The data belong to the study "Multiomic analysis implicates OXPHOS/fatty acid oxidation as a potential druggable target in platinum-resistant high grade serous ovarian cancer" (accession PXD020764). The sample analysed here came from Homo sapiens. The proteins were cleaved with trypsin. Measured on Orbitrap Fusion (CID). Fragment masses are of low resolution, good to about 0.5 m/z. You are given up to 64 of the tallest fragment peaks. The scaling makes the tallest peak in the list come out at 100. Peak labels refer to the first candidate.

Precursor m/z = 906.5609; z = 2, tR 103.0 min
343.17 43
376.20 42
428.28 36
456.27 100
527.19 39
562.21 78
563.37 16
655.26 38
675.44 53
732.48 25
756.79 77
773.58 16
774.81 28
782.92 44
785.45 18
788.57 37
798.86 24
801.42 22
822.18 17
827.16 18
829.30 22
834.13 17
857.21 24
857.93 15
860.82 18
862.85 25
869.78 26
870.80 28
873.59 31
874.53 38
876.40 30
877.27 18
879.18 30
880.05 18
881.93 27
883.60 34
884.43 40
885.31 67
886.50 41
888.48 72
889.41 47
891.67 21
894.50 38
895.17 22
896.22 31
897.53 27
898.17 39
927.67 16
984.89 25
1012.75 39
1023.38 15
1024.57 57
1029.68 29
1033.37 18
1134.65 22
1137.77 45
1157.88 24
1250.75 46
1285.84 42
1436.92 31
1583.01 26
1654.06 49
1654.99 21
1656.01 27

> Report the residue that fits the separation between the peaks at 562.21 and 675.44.
Measured gap 113.23 versus residue mass 113.08: a match to leucine or isoleucine (L/I).

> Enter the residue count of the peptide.
11 residues in total.

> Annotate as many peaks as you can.
mz,ion
562.21,y2
1024.57,b7
675.44,y3
1250.75,b9
1137.77,b8
376.20,y1
1285.84,y8
527.19,b3
655.26,b4
788.57,y4
428.28,b2
1436.92,b10
1029.68,y6
897.53,p-H2O++
1157.88,y7
563.37,y2 isotope

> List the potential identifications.
[+229.1629]-PTVQQLQILWK[+229.1629]
Confidence in the match: firm, 99%
Alternative assignments: none close

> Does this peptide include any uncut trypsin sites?
No, none.

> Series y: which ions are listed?
y1, y2, y3, y4, y6, y7 and y8.

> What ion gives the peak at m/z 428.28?
The ion at m/z 428.28 is b2, corresponding to the first 2 residues (PT), charge 1+.

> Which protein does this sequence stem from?
Phospholipase A-2-activating protein (PLAA, Q9Y263), residues 591 to 601.